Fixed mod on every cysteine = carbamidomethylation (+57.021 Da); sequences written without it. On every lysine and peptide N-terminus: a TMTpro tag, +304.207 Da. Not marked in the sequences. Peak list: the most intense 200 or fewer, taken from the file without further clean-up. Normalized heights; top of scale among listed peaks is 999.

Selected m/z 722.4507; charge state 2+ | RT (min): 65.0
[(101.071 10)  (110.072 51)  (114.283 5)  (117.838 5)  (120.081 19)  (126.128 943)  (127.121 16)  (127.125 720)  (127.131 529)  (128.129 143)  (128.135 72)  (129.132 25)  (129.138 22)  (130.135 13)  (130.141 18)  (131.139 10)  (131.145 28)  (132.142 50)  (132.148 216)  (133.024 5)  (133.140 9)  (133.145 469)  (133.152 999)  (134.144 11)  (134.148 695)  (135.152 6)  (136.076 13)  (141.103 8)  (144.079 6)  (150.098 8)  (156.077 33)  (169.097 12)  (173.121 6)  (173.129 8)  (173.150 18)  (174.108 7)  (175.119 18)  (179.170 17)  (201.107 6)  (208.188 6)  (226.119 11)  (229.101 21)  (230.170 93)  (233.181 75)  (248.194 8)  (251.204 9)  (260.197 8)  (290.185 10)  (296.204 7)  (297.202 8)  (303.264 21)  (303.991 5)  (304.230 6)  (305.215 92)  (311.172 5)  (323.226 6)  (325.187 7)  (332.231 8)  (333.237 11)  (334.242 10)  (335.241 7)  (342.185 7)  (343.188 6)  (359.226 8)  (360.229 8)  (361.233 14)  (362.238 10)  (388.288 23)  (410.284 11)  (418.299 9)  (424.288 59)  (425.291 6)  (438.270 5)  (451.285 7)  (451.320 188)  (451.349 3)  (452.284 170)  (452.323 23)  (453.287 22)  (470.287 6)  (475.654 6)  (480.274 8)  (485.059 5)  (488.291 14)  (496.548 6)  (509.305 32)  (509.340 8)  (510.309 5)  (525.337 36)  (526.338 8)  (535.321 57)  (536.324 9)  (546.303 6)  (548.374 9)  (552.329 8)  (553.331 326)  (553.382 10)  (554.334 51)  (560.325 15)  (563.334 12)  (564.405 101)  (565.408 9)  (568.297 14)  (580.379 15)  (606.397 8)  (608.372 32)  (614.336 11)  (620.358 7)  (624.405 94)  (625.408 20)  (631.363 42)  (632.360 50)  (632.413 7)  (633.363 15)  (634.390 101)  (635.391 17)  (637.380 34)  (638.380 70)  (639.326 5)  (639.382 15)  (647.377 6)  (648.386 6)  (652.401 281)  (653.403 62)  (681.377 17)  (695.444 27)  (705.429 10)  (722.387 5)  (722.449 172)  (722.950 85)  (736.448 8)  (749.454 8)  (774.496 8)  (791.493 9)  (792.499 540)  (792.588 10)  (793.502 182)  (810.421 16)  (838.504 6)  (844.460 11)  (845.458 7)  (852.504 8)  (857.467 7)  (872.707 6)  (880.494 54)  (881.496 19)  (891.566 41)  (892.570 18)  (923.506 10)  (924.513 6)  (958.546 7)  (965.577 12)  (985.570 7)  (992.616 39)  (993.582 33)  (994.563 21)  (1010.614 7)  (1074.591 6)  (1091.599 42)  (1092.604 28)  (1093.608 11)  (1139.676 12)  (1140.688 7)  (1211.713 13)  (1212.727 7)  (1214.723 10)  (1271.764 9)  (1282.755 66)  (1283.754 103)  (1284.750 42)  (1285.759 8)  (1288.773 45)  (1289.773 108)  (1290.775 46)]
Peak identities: 120.081 (imm F) | 126.128 (reporter ion) | 127.121 (reporter ion) | 127.125 (reporter ion) | 127.131 (reporter ion) | 128.129 (reporter ion) | 128.135 (reporter ion) | 129.132 (reporter ion) | 129.138 (reporter ion) | 130.135 (reporter ion) | 130.141 (reporter ion) | 131.139 (reporter ion) | 131.145 (reporter ion) | 132.142 (reporter ion) | 132.148 (reporter ion) | 133.140 (reporter ion) | 133.145 (reporter ion) | 133.152 (reporter ion) | 134.144 (reporter ion) | 134.148 (reporter ion) | 135.152 (reporter ion) | 201.107 (int PM-CO) | 229.101 (int PM) | 305.215 (tag ion) | 342.185 (int PML) | 424.288 (a1) | 425.291 (a1 13C) | 451.320 (y1) | 452.284 (b1) | 452.323 (y1 13C) | 453.287 (b1 13C) | 525.337 (a2) | 526.338 (a2 13C) | 535.321 (b2-H2O) | 536.324 (b2-H2O 13C) | 553.331 (b2) | 554.334 (b2 13C) | 564.405 (y2) | 565.408 (y2 13C) | 624.405 (a3) | 625.408 (a3 13C) | 634.390 (b3-H2O) | 635.391 (b3-H2O 13C) | 652.401 (b3) | 653.403 (b3 13C) | 695.444 (y3) | 722.449 (prec++) | 722.950 (prec++ 13C) | 749.454 (b4) | 792.499 (y4) | 793.502 (y4 13C) | 852.504 (a5) | 880.494 (b5) | 881.496 (b5 13C) | 891.566 (y5) | 892.570 (y5 13C) | 965.577 (a6) | 992.616 (y6) | 993.582 (b6)
Peptide matches:
1) FTVPMLK (prob. 0.99)
Modifications: only the fixed ones
Matched intensity: 81%
Cleavages seen: 6 of 6
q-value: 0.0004
Precursor neutral mass: 1442.887 Da

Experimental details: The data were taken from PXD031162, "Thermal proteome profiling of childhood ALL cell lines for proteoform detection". The sample under study is from Homo sapiens. Conditions of this sample: material: cells; health: childhood B cell precursor acute lymphoblastic leukemia; extract: soluble protein after heat treatment; fraction: 55. Peptides were generated by digestion with trypsin. Instrument used: Q Exactive HF. Fragmentation used: HCD.